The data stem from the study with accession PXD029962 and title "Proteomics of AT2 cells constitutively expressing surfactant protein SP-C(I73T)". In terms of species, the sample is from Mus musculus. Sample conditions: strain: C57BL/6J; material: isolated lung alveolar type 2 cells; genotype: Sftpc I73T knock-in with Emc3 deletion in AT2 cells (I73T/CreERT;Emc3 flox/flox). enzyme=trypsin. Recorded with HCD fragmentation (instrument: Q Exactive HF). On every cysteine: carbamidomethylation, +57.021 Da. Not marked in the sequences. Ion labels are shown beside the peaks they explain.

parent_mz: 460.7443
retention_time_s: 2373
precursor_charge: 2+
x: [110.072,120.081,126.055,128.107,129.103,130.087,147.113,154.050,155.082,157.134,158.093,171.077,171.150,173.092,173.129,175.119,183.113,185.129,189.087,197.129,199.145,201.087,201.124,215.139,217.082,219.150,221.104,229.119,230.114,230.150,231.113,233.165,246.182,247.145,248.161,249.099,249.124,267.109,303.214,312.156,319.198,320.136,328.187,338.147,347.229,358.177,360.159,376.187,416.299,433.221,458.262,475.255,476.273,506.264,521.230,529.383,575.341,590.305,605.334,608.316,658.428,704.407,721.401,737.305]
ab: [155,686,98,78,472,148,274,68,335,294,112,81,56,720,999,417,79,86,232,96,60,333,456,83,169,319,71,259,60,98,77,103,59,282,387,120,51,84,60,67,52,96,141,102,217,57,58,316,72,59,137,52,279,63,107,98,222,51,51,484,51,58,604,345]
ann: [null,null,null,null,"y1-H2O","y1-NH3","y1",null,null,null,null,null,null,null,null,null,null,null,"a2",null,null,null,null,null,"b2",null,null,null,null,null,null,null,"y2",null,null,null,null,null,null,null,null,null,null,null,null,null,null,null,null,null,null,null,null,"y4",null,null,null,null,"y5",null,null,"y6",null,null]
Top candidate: SEVVEMVK
Confidence in the match: 90%
Chemical formula: C39H69N9O14S; Intensity explained: 12%; Bond coverage: 5 of 7; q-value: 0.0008; Neutral mass: 919.474 Da; Order not fixed by the main ion series: S1-E2, E5-M6